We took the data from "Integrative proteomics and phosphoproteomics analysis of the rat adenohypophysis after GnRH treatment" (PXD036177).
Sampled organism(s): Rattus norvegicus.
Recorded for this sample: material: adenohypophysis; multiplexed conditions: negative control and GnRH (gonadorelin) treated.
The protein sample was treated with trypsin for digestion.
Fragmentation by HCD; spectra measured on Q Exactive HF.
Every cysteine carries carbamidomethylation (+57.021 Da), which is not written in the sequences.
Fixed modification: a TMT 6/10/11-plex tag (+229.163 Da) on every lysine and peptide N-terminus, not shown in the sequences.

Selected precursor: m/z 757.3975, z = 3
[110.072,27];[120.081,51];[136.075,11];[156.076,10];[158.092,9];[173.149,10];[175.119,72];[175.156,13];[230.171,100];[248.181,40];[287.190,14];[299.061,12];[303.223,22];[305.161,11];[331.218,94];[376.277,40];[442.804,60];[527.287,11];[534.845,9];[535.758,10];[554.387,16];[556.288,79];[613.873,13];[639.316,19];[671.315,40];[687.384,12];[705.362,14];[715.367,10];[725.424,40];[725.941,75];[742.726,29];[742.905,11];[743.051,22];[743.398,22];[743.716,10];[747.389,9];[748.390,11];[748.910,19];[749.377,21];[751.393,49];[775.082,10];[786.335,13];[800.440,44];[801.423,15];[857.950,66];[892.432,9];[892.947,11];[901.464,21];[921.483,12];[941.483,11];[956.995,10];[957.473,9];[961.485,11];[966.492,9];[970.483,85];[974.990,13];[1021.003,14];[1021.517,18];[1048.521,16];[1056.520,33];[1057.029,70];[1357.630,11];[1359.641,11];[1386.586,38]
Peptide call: TPVKPSSAEEDDSFFR - almost certain
Monoisotopic mass: 2269.1632 Da
Error: +3.3 ppm
Cleavages seen: 8 of 15
Source protein: ALF transcription elongation factor 4 (Aff4, A0A8I6GGV9)
Position in protein: 675-690
Residues the ladder does not order: P2-K4, P5-S6, S7-E10
Fragment ions:
120.08	imm F
158.09	y1-NH3
175.12	y1
230.17	tag ion
303.22	a1
305.16	y2-NH3
331.22	b1
442.80	b4^2+
534.85	b6^2+
554.39	PVK internal
556.29	y4
671.32	y5
751.39	precursor-H2O^3+
786.34	y6
800.44	b11^2+
857.95	b12^2+
892.95	b13-NH3^2+
901.46	b13^2+
961.49	y15-H2O^2+
966.49	b14-NH3^2+
970.48	y15^2+
1386.59	y12